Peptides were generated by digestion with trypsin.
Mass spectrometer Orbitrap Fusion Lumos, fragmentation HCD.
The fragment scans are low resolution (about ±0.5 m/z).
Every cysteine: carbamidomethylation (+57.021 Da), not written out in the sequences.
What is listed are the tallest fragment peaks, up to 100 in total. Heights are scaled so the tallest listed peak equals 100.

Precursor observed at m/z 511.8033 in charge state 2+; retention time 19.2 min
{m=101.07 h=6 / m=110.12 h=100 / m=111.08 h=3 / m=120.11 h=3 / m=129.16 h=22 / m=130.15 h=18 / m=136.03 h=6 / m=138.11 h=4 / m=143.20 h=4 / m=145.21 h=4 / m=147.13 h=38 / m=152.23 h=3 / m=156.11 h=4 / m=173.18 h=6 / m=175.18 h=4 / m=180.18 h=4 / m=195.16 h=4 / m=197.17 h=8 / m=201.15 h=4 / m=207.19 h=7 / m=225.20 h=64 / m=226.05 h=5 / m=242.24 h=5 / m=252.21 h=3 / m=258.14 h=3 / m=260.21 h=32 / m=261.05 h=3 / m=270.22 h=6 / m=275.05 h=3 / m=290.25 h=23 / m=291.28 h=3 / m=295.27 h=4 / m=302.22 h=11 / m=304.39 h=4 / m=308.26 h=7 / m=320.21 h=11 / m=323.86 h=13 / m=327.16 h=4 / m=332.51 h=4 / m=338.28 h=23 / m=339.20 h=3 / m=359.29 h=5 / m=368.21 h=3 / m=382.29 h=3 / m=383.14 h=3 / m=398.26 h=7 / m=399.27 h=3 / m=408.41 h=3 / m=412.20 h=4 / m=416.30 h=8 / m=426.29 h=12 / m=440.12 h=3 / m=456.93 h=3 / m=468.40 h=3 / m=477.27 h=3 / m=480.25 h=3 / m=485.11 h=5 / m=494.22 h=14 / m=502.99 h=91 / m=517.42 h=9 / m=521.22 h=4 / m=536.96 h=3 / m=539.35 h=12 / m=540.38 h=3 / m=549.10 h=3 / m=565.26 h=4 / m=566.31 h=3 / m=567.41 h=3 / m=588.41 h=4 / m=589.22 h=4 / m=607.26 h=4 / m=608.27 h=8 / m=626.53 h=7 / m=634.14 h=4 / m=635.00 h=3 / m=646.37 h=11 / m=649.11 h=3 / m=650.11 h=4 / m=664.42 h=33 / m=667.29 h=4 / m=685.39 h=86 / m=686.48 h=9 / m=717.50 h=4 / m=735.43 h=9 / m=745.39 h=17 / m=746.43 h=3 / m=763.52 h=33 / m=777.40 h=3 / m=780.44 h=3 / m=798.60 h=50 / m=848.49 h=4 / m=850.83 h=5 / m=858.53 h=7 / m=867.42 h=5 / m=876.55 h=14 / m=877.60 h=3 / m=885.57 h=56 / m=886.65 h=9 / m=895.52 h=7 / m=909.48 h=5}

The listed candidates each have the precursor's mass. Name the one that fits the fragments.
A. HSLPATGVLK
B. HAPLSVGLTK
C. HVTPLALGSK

Best fit: A
Matched b and y ions by option: 19 for A, 7 for B and 8 for C.

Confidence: very high
Labelled peaks: y1-H2O = 129.16 | y1 = 147.13 | a2 = 197.17 | b2-H2O = 207.19 | b2 = 225.20 | y2-H2O = 242.24 | y2 = 260.21 | b3-H2O = 320.21 | b3 = 338.28 | y3 = 359.29 | y4 = 416.30 | precursor-H2O++ = 502.99 | y5 = 517.42 | y6 = 588.41 | b7-H2O = 646.37 | b7 = 664.42 | y7 = 685.39 | y7 13C = 686.48 | b8-H2O = 745.39 | b8-H2O 13C = 746.43 | b8 = 763.52 | y8 = 798.60 | b9-H2O = 858.53 | b9 = 876.55 | b9 13C = 877.60 | y9 = 885.57 | y9 13C = 886.65